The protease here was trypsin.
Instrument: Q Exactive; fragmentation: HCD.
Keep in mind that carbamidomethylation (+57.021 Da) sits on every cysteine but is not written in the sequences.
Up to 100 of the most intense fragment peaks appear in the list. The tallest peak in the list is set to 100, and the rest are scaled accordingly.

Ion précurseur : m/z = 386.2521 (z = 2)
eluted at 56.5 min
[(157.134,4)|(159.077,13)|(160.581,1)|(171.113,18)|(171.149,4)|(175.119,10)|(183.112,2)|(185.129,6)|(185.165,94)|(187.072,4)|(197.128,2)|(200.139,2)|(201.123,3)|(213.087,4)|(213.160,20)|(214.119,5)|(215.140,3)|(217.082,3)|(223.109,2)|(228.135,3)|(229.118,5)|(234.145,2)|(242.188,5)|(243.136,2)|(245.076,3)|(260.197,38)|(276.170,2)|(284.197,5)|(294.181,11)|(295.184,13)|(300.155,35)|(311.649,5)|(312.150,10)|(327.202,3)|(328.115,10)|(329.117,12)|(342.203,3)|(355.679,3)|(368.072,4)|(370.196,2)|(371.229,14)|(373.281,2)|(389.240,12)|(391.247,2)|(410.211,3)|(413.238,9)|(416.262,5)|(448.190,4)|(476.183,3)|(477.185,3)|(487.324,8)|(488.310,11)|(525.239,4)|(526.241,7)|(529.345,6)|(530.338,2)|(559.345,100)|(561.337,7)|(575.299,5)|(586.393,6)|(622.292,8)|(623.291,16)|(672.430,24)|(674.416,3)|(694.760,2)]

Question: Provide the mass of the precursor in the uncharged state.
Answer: The m/z less the proton mass (1.00728), all multiplied by 2, is 770.490 Da.

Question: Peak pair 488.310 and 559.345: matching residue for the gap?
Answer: With a residue mass of 71.037, alanine (A) matches the gap of 71.035.

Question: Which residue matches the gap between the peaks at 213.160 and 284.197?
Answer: A residue mass of 71.037, that of alanine (A), matches the observed gap of 71.037.

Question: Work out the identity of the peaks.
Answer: y2 260.197 | y3 389.240 | y4 488.310 | y5 559.345 | y6 672.430 | b2 213.160 | b3 284.197 | y2-18 242.188 | y3-18 371.229 | a2 185.165 | IA-28 internal 157.134 | AV internal 171.113 | IA internal 185.129 | VE-28 internal 201.123 | EL-28 internal 215.140 | VE internal 229.118 | EL internal 243.136 | AVE internal 300.155 | VEL internal 342.203 | IAVE internal 413.238

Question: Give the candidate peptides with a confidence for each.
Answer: VIAVELK (confidence 99%)

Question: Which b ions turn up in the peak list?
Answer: b2 and b3.